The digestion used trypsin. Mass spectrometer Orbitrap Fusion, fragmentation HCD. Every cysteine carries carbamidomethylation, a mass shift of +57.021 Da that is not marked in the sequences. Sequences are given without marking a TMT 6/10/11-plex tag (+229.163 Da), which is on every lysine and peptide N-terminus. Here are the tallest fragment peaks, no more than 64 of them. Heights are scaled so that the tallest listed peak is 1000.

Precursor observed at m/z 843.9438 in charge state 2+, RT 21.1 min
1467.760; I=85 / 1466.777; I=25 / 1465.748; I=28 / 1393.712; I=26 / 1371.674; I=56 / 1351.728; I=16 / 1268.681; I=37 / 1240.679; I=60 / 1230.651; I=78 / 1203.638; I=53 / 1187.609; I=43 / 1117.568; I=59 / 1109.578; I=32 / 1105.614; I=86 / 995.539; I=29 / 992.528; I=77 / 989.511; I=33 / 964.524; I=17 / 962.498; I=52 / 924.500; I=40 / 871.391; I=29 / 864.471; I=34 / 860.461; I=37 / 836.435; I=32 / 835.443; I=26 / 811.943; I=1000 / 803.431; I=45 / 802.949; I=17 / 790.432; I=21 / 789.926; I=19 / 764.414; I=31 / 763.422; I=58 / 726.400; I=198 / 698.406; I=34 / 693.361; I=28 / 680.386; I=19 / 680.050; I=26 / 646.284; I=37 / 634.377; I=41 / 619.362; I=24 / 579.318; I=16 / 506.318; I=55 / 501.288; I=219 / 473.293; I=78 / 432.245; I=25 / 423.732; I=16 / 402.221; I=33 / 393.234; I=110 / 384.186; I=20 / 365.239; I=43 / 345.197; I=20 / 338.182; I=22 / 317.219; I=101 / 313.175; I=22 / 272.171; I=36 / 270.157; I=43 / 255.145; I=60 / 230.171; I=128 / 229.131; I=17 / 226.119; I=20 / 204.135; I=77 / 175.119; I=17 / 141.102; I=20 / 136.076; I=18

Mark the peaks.
136.076 = imm(Y), 175.119 = y1, 230.171 = whole tag, 255.145 = y2-NH3, 272.171 = y2, 365.239 = a1, 393.234 = b1, 506.318 = b2, 634.377 = b3, 763.422 = b4, 811.943 = prec-CH4SO(2+), 860.461 = y7-CH4SO, 864.471 = b5, 989.511 = y8-CH4SO, 992.528 = b6, 1105.614 = b7, 1117.568 = y9-CH4SO, 1230.651 = y10-CH4SO, 1240.679 = a8, 1268.681 = b8

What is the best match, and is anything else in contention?
YLQETQLYM(ox)PR (0.99)

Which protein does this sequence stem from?
Uncharacterized protein (CHLRE_06g278212v5, A0A2K3DP61), residues 753 to 763.

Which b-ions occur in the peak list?
b1, b2, b3, b4, b5, b6, b7 and b8.

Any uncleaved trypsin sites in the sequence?
No site was missed.